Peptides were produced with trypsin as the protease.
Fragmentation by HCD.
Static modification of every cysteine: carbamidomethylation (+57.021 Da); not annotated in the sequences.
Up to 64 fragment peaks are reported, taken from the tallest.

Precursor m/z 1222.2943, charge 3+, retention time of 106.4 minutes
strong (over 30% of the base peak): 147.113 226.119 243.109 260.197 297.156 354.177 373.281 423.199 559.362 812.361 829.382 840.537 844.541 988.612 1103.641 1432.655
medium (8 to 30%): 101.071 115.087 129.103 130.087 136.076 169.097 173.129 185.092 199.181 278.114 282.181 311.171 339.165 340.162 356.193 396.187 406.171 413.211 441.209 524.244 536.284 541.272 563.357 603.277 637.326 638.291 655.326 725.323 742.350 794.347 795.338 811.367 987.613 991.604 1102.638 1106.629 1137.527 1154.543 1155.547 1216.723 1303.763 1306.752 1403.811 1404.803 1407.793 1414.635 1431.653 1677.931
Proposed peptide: unidentified